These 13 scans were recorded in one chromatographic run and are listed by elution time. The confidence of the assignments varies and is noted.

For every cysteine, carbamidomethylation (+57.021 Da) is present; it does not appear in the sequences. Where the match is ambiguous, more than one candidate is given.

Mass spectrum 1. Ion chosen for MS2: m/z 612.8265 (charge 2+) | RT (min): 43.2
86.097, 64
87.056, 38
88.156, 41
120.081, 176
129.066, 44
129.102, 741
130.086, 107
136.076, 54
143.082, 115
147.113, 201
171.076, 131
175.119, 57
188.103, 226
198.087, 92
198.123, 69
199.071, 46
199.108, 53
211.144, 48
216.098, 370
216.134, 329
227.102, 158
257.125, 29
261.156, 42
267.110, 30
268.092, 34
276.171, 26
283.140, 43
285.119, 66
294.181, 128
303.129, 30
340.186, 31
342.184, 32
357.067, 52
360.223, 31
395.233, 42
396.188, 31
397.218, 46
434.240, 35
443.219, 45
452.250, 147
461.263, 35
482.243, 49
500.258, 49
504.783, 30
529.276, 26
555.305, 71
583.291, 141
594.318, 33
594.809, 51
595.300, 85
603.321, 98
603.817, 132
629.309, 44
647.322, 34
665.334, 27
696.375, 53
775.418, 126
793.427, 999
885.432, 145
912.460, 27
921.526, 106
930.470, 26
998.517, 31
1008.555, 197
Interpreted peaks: 147.113 is y1 | 294.181 is y2 | 395.233 is y3 | 452.250 is y4 | 583.291 is y5 | 696.375 is y6 | 793.427 is y7 | 397.218 is y7(2+) | 921.526 is y8 | 461.263 is y8(2+) | 1008.555 is y9 | 504.783 is y9(2+) | 555.305 is y10(2+) | 216.098 is b2 | 303.129 is b3 | 930.470 is b9 | 129.102 is y1-H2O | 130.086 is y1-NH3 | 276.171 is y2-H2O | 434.240 is y4-H2O | 775.418 is y7-H2O | 198.087 is b2-H2O | 199.071 is b2-NH3 | 285.119 is b3-H2O | 912.460 is b9-H2O | 87.056 is a1 | 188.103 is a2 | 603.321 is precursor-H2O(2+) | 603.817 is precursor-NH3(2+) | 198.123 is internal-SK-H2O | 211.144 is internal-PL | 216.134 is internal-SK | 342.184 is internal-PLM | 647.322 is internal-PLMGTF | 86.097 is imm(L/I) | 120.081 is imm(F)
Candidate peptides:
1) NTSKPLMGTFK via the M+1 peak (0.99)
Elemental formula: C54H90N14O16S
Calculated monoisotopic mass: 1222.6380 Da
Explained intensity: 77%

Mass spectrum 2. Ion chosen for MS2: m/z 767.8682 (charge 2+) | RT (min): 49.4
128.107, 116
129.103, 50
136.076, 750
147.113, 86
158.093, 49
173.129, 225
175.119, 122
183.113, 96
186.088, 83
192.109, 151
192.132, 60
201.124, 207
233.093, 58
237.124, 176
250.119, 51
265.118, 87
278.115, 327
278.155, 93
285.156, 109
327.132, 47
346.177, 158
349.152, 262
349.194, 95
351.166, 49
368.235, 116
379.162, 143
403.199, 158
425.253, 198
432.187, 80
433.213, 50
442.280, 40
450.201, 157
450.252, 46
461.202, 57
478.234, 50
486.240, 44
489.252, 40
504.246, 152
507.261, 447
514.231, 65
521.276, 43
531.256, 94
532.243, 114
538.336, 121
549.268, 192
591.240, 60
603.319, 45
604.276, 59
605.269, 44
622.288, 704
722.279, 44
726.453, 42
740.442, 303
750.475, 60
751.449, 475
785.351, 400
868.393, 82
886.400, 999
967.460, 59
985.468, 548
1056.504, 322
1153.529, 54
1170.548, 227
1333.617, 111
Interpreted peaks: 147.113 is y1 | 278.155 is y2 | 349.194 is y3 | 507.261 is y5 | 622.288 is y6 | 785.351 is y7 | 886.400 is y8 | 985.468 is y9 | 1056.504 is y10 | 1170.548 is y11 | 1333.617 is y12 | 201.124 is b2 | 478.234 is b4 | 549.268 is b5 | 129.103 is y1-H2O | 433.213 is y4-NH3 | 489.252 is y5-H2O | 604.276 is y6-H2O | 868.393 is y8-H2O | 967.460 is y9-H2O | 1153.529 is y11-NH3 | 183.113 is b2-H2O | 346.177 is b3-H2O | 461.202 is b4-NH3 | 531.256 is b5-H2O | 532.243 is b5-NH3 | 173.129 is a2 | 521.276 is a5 | 158.093 is internal-NA-CO | 186.088 is internal-NA | 237.124 is internal-TY-CO | 250.119 is internal-YN-CO | 265.118 is internal-TY | 278.115 is internal-YN | 285.156 is internal-NAV | 349.152 is internal-YNA | 379.162 is internal-TYN | 450.201 is internal-TYNA | 136.076 is imm(Y)
Candidate peptides:
1) VTYNAVTYDGTAMK via the M+1 peak (0.99)
Elemental formula: C67H104N16O23S
Calculated monoisotopic mass: 1532.7181 Da
Explained intensity: 74%

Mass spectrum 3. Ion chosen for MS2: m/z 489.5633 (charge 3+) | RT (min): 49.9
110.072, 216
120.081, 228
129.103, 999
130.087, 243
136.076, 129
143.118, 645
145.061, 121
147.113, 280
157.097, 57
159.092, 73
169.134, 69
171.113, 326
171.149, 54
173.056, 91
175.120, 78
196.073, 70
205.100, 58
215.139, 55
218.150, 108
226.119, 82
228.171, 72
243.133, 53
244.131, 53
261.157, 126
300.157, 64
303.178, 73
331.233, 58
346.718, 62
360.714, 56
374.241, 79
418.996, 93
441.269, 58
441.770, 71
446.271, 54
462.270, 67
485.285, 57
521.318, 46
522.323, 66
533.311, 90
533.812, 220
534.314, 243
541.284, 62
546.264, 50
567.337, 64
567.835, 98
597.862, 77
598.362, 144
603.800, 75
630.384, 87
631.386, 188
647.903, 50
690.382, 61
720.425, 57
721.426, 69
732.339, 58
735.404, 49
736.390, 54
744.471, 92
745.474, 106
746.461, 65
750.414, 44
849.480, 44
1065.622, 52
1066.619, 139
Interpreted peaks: 147.113 is y1 | 261.157 is y2 | 374.241 is y3 | 750.414 is y6 | 603.800 is y10(2+) | 173.056 is b2 | 129.103 is y1-H2O | 130.087 is y1-NH3 | 244.131 is y2-NH3 | 145.061 is a2 | 110.072 is imm(H) | 120.081 is imm(F) | 136.076 is imm(Y)
Candidate peptides:
1) N[Deamidated]GSGFDHNYVLNK via the M+1 peak (0.80)
2) something else (0.20)

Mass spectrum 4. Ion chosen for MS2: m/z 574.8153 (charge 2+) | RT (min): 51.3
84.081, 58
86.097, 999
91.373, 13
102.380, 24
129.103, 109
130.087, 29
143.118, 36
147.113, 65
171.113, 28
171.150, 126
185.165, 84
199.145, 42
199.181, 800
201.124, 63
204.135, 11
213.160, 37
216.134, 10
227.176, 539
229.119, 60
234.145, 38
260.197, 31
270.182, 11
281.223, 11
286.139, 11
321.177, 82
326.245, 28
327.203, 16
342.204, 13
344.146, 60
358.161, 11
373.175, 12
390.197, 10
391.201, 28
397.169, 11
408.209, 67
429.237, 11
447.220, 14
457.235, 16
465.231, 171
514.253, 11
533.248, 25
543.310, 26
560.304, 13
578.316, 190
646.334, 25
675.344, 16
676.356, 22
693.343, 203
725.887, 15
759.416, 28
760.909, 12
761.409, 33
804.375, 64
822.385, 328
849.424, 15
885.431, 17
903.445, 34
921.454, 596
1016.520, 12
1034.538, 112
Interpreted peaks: 147.113 is y1 | 234.145 is y2 | 321.177 is y3 | 408.209 is y4 | 465.231 is y5 | 578.316 is y6 | 693.343 is y7 | 822.385 is y8 | 921.454 is y9 | 1034.538 is y10 | 227.176 is b2 | 326.245 is b3 | 129.103 is y1-H2O | 130.087 is y1-NH3 | 216.134 is y2-H2O | 390.197 is y4-H2O | 447.220 is y5-H2O | 560.304 is y6-H2O | 804.375 is y8-H2O | 903.445 is y9-H2O | 1016.520 is y10-H2O | 199.181 is a2 | 143.118 is internal-LG-CO | 171.113 is internal-LG | 185.165 is internal-LV-CO | 201.124 is internal-VE-CO | 213.160 is internal-LV | 229.119 is internal-VE | 286.139 is internal-DLG | 342.204 is internal-LVE | 344.146 is internal-VED | 358.161 is internal-EDL | 373.175 is internal-DLGS | 84.081 is imm(K-NH3) | 86.097 is imm(L/I)
Candidate peptides:
1) ILVEDLGSSSK via the M+1 peak (0.99)
Elemental formula: C49H86N12O19
Calculated monoisotopic mass: 1146.6132 Da
Explained intensity: 89%

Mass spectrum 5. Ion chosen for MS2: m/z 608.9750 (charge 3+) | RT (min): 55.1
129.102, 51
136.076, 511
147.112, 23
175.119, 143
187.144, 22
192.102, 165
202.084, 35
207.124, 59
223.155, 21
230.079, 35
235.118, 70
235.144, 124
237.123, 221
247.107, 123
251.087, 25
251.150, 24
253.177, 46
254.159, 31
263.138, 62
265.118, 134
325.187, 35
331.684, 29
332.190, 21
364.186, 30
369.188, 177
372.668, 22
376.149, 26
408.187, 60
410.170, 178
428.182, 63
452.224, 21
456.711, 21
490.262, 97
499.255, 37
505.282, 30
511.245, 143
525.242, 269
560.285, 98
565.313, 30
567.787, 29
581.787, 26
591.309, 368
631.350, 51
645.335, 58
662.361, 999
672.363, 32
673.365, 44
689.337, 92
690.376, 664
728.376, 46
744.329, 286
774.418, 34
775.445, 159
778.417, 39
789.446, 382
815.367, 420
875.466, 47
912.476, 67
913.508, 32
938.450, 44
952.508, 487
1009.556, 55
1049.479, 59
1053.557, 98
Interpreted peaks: 175.119 is y1 | 452.224 is y3 | 565.313 is y4 | 662.361 is y5 | 331.684 is y5(2+) | 775.445 is y6 | 1009.556 is y8 | 505.282 is y8(2+) | 728.376 is y12(2+) | 254.159 is b2 | 369.188 is b3 | 744.329 is b6 | 372.668 is b6(2+) | 815.367 is b7 | 408.187 is b7(2+) | 456.711 is b8(2+) | 1049.479 is b9 | 525.242 is b9(2+) | 581.787 is b10(2+) | 645.335 is y5-NH3 | 207.124 is internal-PH-CO | 223.155 is internal-HI-CO | 235.118 is internal-PH | 251.150 is internal-HI | 325.187 is internal-PLN | 376.149 is internal-DPY | 136.076 is imm(Y)
Candidate peptides:
1) RPDPYDAPHIPLNYR via the M+1 peak (0.99)
Elemental formula: C83H122N24O23
Calculated monoisotopic mass: 1822.9115 Da
Explained intensity: 47%

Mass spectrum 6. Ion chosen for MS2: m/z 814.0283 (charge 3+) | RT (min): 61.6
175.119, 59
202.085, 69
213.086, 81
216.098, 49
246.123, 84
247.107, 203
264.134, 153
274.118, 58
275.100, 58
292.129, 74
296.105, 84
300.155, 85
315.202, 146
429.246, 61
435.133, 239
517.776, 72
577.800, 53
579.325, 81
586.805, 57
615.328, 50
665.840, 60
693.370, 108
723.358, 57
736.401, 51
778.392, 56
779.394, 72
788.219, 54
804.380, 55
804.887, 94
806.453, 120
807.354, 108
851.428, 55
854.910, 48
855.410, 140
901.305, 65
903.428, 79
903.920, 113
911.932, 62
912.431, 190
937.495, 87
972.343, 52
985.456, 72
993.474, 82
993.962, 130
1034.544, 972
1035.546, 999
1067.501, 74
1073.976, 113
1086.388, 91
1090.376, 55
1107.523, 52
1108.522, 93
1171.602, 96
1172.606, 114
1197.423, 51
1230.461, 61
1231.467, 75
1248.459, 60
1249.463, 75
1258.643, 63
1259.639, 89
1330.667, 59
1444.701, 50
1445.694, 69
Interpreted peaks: 175.119 is y1 | 579.325 is y5 | 693.370 is y6 | 806.453 is y7 | 937.495 is y8 | 1034.544 is y9 | 517.776 is y9(2+) | 1171.602 is y10 | 1258.643 is y11 | 1444.701 is y13 | 804.380 is y14(2+) | 854.910 is y15(2+) | 911.932 is y16(2+) | 993.474 is y17(2+) | 292.129 is b2 | 903.428 is y16-NH3(2+) | 274.118 is b2-H2O | 275.100 is b2-NH3 | 435.133 is b3-NH3 | 1248.459 is b10-H2O | 264.134 is a2 | 807.354 is precursor-NH3(3+) | 216.098 is internal-NT | 804.887 is y14(2+) isotope | 855.410 is y15(2+) isotope | 912.431 is y16(2+) isotope | 1035.546 is y9 isotope | 1172.606 is y10 isotope | 1249.463 is b10-H2O isotope | 1259.639 is y11 isotope | 1445.694 is y13 isotope
Candidate peptides:
1) QYCYNTYDASHPMLNGLYAR via the M+3 peak (0.60)
2) QYCYN[Deamidated]TYDASHPMLNGLYAR via the M+2 peak (0.40)

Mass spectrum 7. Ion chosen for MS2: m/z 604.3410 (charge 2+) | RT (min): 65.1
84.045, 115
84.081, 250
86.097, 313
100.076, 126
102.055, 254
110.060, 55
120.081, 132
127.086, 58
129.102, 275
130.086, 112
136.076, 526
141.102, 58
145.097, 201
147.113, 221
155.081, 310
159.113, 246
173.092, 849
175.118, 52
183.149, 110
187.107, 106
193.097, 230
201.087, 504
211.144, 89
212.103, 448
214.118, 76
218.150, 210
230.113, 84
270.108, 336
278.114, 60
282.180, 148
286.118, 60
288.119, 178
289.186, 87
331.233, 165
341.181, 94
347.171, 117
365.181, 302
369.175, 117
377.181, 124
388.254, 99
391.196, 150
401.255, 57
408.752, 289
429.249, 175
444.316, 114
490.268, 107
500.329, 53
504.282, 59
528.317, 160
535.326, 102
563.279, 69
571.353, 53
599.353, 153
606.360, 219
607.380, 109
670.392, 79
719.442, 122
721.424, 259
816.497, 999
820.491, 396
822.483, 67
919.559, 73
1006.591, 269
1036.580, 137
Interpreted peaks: 147.113 is y1 | 218.150 is y2 | 331.233 is y3 | 444.316 is y4 | 607.380 is y5 | 721.424 is y6 | 820.491 is y7 | 919.559 is y8 | 1006.591 is y9 | 201.087 is b2 | 288.119 is b3 | 129.102 is y1-H2O | 130.086 is y1-NH3 | 270.108 is b3-H2O | 369.175 is b4-H2O | 173.092 is a2 | 377.181 is internal-VNY | 391.196 is internal-NYL | 490.268 is internal-VNYL | 504.282 is internal-NYLI | 84.045 is imm(E-H2O) | 84.081 is imm(K-NH3) | 86.097 is imm(L/I) | 102.055 is imm(E) | 136.076 is imm(Y)
Candidate peptides:
1) AESVVNYLIAK via the M+1 peak (0.99)
Elemental formula: C55H91N13O17
Calculated monoisotopic mass: 1205.6656 Da
Explained intensity: 50%

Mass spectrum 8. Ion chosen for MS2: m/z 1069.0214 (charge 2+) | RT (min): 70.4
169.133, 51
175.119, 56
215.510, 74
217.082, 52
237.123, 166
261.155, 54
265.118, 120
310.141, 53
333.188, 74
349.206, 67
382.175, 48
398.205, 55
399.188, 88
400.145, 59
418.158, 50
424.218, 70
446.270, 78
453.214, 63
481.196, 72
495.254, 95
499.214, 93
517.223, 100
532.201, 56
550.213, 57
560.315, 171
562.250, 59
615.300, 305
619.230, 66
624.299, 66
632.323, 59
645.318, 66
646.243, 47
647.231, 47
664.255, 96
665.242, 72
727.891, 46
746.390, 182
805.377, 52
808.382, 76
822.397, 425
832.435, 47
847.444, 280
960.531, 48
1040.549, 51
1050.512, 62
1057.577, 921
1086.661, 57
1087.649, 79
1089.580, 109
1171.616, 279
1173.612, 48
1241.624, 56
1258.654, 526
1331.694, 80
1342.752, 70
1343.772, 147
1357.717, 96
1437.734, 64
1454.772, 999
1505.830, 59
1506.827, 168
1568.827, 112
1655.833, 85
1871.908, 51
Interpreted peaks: 175.119 is y1 | 333.188 is y3 | 446.270 is y4 | 560.315 is y5 | 746.390 is y6 | 847.444 is y7 | 960.531 is y8 | 1057.577 is y9 | 1171.616 is y10 | 1258.654 is y11 | 1357.717 is y12 | 1454.772 is y13 | 727.891 is y13(2+) | 1568.827 is y14 | 1655.833 is y15 | 1871.908 is y17 | 265.118 is b2 | 481.196 is b4 | 1040.549 is y9-NH3 | 1241.624 is y11-NH3 | 1437.734 is y13-NH3 | 550.213 is b5-H2O | 664.255 is b6-H2O | 665.242 is b6-NH3 | 237.123 is a2 | 217.082 is internal-TD | 398.205 is internal-SNPV | 418.158 is internal-TDSN | 495.254 is internal-PVSNP
Candidate peptides:
1) TYTDSNPVSNPITWNLSAR via the M+1 peak (0.99)
Elemental formula: C93H142N26O32
Calculated monoisotopic mass: 2135.0283 Da
Explained intensity: 62%

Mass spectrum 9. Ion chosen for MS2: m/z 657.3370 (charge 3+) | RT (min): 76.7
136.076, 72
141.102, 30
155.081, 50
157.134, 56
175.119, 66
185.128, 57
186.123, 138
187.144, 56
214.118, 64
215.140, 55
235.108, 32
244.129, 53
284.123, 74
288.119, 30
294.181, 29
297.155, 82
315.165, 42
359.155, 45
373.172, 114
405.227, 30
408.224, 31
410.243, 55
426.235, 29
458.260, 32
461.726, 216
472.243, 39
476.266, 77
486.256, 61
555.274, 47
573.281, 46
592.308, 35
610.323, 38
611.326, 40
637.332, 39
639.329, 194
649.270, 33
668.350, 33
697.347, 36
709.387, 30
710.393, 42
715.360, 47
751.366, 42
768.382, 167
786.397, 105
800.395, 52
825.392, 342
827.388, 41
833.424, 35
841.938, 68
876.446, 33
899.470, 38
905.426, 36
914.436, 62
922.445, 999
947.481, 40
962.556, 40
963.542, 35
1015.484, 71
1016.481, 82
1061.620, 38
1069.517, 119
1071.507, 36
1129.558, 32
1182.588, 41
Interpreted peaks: 175.119 is y1 | 405.227 is y3 | 476.266 is y4 | 639.329 is y5 | 825.392 is y7 | 922.445 is y8 | 461.726 is y8(2+) | 1069.517 is y9 | 1182.588 is y10 | 214.118 is b2 | 315.165 is b3 | 715.360 is b7 | 786.397 is b8 | 899.470 is b9 | 905.426 is y8-NH3 | 297.155 is b3-H2O | 410.243 is b4-H2O | 697.347 is b7-H2O | 186.123 is a2 | 155.081 is internal-PG | 157.134 is internal-AL-CO | 185.128 is internal-AL | 187.144 is internal-TI-CO | 215.140 is internal-TI | 235.108 is internal-YA | 284.123 is internal-PGE | 288.119 is internal-TGE | 359.155 is internal-TGEA | 136.076 is imm(Y)
Candidate peptides:
1) NVTITGEALFPGEYAMVR via the M+2 peak (0.99)
Elemental formula: C88H138N22O27S
Calculated monoisotopic mass: 1966.9822 Da
Explained intensity: 66%

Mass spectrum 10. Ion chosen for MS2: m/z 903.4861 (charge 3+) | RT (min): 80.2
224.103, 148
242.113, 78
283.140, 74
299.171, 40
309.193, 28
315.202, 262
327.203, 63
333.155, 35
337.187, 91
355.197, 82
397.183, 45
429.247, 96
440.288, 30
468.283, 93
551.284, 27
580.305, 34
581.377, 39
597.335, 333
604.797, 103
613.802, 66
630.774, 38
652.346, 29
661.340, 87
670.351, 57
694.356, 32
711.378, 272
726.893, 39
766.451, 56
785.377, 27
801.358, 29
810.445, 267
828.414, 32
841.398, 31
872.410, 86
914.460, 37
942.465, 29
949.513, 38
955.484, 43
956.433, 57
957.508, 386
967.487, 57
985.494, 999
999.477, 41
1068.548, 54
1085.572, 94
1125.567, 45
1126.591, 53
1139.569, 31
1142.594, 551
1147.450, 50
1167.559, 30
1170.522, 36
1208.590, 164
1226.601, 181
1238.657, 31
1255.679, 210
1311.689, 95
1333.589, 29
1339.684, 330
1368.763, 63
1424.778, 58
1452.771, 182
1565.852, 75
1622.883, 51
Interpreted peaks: 315.202 is y3 | 429.247 is y4 | 597.335 is y6 | 299.171 is y6(2+) | 711.378 is y7 | 810.445 is y8 | 957.508 is y9 | 1085.572 is y10 | 1142.594 is y11 | 1255.679 is y12 | 1368.763 is y13 | 670.351 is b6 | 785.377 is b7 | 872.410 is b8 | 985.494 is b9 | 1139.569 is b11 | 1226.601 is b12 | 613.802 is b12(2+) | 1339.684 is b13 | 1452.771 is b14 | 726.893 is b14(2+) | 1565.852 is b15 | 1622.883 is b16 | 580.305 is y6-NH3 | 694.356 is y7-NH3 | 1068.548 is y10-NH3 | 1125.567 is y11-NH3 | 1238.657 is y12-NH3 | 652.346 is b6-H2O | 967.487 is b9-H2O | 1208.590 is b12-H2O | 604.797 is b12-H2O(2+) | 661.340 is b13-H2O(2+) | 1311.689 is a13 | 1424.778 is a14 | 224.103 is internal-PGS-H2O | 242.113 is internal-PGS | 283.140 is internal-NPA | 333.155 is internal-GQF | 355.197 is internal-SIPG | 397.183 is internal-NPAN | 468.283 is internal-PGSII
Candidate peptides:
1) AAEELRDSIPGSIILGQFVNPANPAK via the M+1 peak (0.99)
Elemental formula: C120H195N33O38
Calculated monoisotopic mass: 2706.4341 Da
Explained intensity: 87%

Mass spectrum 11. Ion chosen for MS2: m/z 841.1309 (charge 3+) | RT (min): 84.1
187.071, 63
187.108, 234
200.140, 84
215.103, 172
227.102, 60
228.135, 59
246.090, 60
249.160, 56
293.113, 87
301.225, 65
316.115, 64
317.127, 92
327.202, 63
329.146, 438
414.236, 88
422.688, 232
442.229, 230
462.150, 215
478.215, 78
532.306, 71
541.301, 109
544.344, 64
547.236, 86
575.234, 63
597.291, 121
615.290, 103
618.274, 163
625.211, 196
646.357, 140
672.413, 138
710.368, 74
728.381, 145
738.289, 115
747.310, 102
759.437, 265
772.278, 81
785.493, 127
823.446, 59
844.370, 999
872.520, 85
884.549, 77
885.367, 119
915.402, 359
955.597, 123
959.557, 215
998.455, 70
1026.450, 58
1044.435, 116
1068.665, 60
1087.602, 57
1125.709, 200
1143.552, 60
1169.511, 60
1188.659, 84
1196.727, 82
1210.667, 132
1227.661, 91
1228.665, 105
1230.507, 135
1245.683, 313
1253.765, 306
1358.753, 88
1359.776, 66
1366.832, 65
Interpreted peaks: 532.306 is y5 | 646.357 is y6 | 759.437 is y7 | 872.520 is y8 | 959.557 is y9 | 1087.602 is y10 | 1188.659 is y11 | 1245.683 is y12 | 1358.753 is y13 | 215.103 is b2 | 329.146 is b3 | 442.229 is b4 | 541.301 is b5 | 414.236 is y4-NH3 | 1227.661 is y12-H2O | 1228.665 is y12-NH3 | 187.108 is a2 | 327.202 is internal-VNI
Candidate peptides:
1) DVNIVVTGYSLIGTQSILNTANVK via the M+2 peak (0.99)
Elemental formula: C111H187N29O37
Calculated monoisotopic mass: 2518.3643 Da
Explained intensity: 32%

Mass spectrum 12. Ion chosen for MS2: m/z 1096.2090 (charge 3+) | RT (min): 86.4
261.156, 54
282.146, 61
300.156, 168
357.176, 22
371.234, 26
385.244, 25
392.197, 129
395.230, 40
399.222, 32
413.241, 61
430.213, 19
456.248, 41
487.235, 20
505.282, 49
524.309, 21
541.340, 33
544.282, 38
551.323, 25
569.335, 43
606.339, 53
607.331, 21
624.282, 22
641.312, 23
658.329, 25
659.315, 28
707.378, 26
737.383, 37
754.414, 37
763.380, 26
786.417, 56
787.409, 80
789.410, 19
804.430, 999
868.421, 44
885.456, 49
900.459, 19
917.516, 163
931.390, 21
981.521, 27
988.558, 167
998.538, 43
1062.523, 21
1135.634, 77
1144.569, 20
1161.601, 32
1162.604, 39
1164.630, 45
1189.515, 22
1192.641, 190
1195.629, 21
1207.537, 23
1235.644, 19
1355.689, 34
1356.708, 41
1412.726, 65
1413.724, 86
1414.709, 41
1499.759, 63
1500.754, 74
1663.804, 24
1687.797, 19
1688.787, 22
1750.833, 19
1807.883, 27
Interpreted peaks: 261.156 is y2 | 392.197 is y3 | 505.282 is y4 | 707.378 is y6 | 804.430 is y7 | 917.516 is y8 | 988.558 is y9 | 1135.634 is y10 | 1192.641 is y11 | 1412.726 is y13 | 1499.759 is y14 | 300.156 is b3 | 399.222 is b4 | 456.248 is b5 | 569.335 is b6 | 754.414 is b8 | 885.456 is b9 | 998.538 is b10 | 1161.601 is b11 | 786.417 is y7-H2O | 787.409 is y7-NH3 | 282.146 is b3-H2O | 551.323 is b6-H2O | 737.383 is b8-NH3 | 868.421 is b9-NH3 | 981.521 is b10-NH3 | 1144.569 is b11-NH3 | 541.340 is a6 | 413.241 is internal-IPTT | 430.213 is internal-INAM | 544.282 is internal-PTTIM | 658.329 is internal-PTTIMN | 1162.604 is b11 isotope | 1413.724 is y13 isotope | 1500.754 is y14 isotope
Candidate peptides:
1) GELVGINAMLYSQTGSYSGYGFAIPTTIMNK via the M+3 peak (0.98)
Elemental formula: C147H227N35O46S2
Calculated monoisotopic mass: 3282.5941 Da
Explained intensity: 80%

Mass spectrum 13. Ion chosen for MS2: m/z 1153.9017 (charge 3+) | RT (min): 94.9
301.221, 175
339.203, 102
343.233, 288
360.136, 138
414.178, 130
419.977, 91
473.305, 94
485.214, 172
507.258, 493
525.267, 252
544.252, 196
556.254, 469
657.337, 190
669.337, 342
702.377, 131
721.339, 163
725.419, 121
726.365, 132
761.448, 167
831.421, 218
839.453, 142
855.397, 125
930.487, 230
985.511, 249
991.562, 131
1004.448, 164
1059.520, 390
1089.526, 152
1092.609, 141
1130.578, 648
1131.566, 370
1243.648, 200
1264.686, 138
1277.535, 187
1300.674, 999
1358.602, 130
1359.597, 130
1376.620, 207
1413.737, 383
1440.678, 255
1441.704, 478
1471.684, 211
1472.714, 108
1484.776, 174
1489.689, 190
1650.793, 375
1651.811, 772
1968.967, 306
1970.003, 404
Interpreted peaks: 473.305 is y4 | 702.377 is y6 | 831.421 is y7 | 930.487 is y8 | 1059.520 is y9 | 1130.578 is y10 | 1243.648 is y11 | 1300.674 is y12 | 1413.737 is y13 | 1484.776 is y14 | 1968.967 is y19 | 544.252 is b5 | 657.337 is b6 | 1004.448 is b9 | 1277.535 is b12 | 1376.620 is b13 | 1489.689 is b14 | 726.365 is b7-H2O | 855.397 is b8-H2O | 1358.602 is b13-H2O | 1359.597 is b13-NH3 | 1471.684 is b14-H2O | 414.178 is internal-PVGC | 485.214 is internal-PVGCA | 556.254 is internal-PVGCAA
Candidate peptides:
1) NMAQVLSEMGTDVIPVGCAAIGLAEVENDNVLK via the M+2 peak (0.99)
Elemental formula: C146H245N39O51S3
Calculated monoisotopic mass: 3456.6939 Da
Explained intensity: 51%

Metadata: Sample from Segatella baroniae B14. The sample: strain: B14; material: cells; medium: M2-B. Protease: trypsin. The instrument was Q Exactive HF, and the fragmentation method was HCD.